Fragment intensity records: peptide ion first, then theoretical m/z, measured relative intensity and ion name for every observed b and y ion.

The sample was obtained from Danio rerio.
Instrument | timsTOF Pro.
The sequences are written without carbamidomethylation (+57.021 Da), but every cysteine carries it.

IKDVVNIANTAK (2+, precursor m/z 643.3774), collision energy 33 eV
242.186	33	b2
319.198	22	y3
357.213	70	b3
433.241	46	y4
456.282	15	b4
504.278	37	y5
555.350	71	b5
617.362	36	y6
669.393	33	b6
731.405	67	y7
782.477	31	b7
830.473	49	y8
929.541	48	y9
1044.568	100	y10
1139.642	8	b11
1172.663	49	y11

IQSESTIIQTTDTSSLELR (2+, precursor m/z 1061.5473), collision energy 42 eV
242.150	96	b2
288.203	83	y2
329.182	60	b3
417.246	45	y3
458.225	89	b4
530.330	98	y4
545.257	96	b5
617.362	72	y5
646.304	100	b6
704.394	70	y6
759.388	57	b7
805.441	94	y7
872.472	89	b8
920.468	79	y8
1000.531	43	b9
1021.516	26	y9
1101.579	43	b10
1122.564	19	y10
1250.622	19	y11
1363.706	89	y12
1476.790	62	y13

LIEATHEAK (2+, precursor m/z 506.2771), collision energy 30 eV
218.150	17	y2
227.175	23	b2
347.193	21	y3
356.218	25	b3
484.251	33	y4
528.303	18	b5
585.299	48	y5
656.336	49	y6
785.379	100	y7
794.404	4	b7
865.441	10	b8
898.463	23	y8

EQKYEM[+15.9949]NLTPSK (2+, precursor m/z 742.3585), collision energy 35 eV
234.145	8	y2
258.108	16	b2
331.198	100	y3
386.203	3	b3
432.245	51	y4
545.329	27	y5
549.267	13	b4
659.372	8	y6
678.309	4	b5
806.408	17	y7
825.345	13	b6
935.450	3	y8
1052.472	4	b8
1098.514	13	y9
1153.519	8	b9
1226.609	7	y10

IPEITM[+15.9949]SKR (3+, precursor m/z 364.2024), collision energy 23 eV
303.214	40	y2
319.668	59	y5^2
340.187	48	b3
376.210	89	y6^2
390.246	60	y3
440.731	91	y7^2
453.271	26	b4
489.258	53	y8^2
537.281	100	y4
638.329	88	y5
751.413	52	y6
880.456	79	y7

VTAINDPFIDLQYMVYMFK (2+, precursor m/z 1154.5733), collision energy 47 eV
272.160	100	b3
294.181	30	y2
385.245	55	b4
425.222	55	y3
499.287	26	b5
588.285	59	y4
614.314	47	b6
687.353	28	y5
711.367	19	b7
818.394	11	y6
858.436	14	b8
971.520	22	b9
981.457	34	y7
1086.547	21	b10
1109.516	6	y8
1199.631	7	b11
1222.600	13	y9
1327.689	15	b12
1337.627	18	y10
1450.711	6	y11

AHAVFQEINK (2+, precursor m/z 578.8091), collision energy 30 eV
209.103	92	b2
261.156	66	y2
280.140	60	b3
379.209	58	b4
503.282	100	y4
631.341	74	y5
654.336	49	b6
778.409	14	y6
783.378	36	b7
877.478	42	y7
896.462	73	b8
948.515	88	y8

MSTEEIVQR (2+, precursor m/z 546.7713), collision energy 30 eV
219.080	18	b2
303.178	24	y2
320.127	17	b3
402.246	49	y3
449.170	4	b4
515.330	100	y4
578.213	4	b5
644.373	42	y5
691.297	6	b6
773.415	13	y6
790.365	7	b7
874.463	60	y7
961.495	16	y8

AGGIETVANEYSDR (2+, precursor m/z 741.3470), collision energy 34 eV
299.171	58	b4
377.178	7	y3
428.214	61	b5
529.262	27	b6
540.241	26	y4
628.330	16	b7
669.284	66	y5
699.367	25	b8
783.327	60	y6
813.410	13	b9
854.364	100	y7
942.453	6	b10
953.432	81	y8
1054.480	68	y9
1105.516	25	b11
1183.523	47	y10
1296.607	7	y11
1353.628	6	y12

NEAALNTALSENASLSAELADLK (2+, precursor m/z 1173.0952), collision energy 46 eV
244.093	26	b2
260.197	31	y2
315.130	59	b3
375.224	75	y3
386.167	100	b4
446.261	78	y4
499.251	48	b5
559.345	54	y5
613.294	80	b6
688.388	21	y6
714.342	19	b7
759.425	35	y7
785.379	57	b8
846.457	49	y8
898.463	89	b9
959.541	56	y9
985.495	28	b10
1046.573	10	y10
1114.537	28	b11
1117.610	30	y11
1228.580	11	b12
1360.695	55	y13
1386.650	28	b14
1447.728	33	y14

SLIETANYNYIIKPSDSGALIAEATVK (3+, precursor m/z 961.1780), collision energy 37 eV
201.123	10	b2
246.181	1	y2
314.207	47	b3
347.229	1	y3
366.219	6	y7^2
418.266	8	y4
422.761	4	y8^2
443.250	23	b4
486.790	4	y10^2
544.298	21	b5
547.309	5	y5
615.335	17	b6
618.346	13	y6
679.862	21	y14^2
729.378	6	b7
731.430	11	y7
743.909	100	y15^2
762.409	6	b13^2
800.451	17	y16^2
810.935	1	b14^2
844.514	5	y8
854.451	7	b15^2
856.993	7	y17^2
892.441	13	b8
911.965	2	b16^2
915.551	7	y9
938.525	6	y18^2
955.481	8	b17^2
972.572	5	y10
983.991	5	b18^2
995.546	12	y19^2
1006.484	3	b9
1019.510	7	b19^2
1059.604	4	y11
1076.052	5	b20^2
1077.078	9	y20^2
1132.594	1	b21^2
1134.099	40	y21^2
1168.113	1	b22^2
1169.547	12	b10
1169.618	9	y22^2
1174.631	4	y12
1220.142	23	y23^2
1261.663	8	y13
1282.631	5	b11
1284.663	2	y24^2
1341.205	6	y25^2
1358.716	6	y14
1395.715	2	b12
1397.747	6	y26^2
1523.810	1	b13

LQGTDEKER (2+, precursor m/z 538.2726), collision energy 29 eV
242.150	19	b2
299.171	21	b3
304.162	9	y2
400.219	10	b4
432.257	22	y3
561.299	26	y4
676.326	60	y5
777.374	8	y6
834.395	100	y7
962.454	16	y8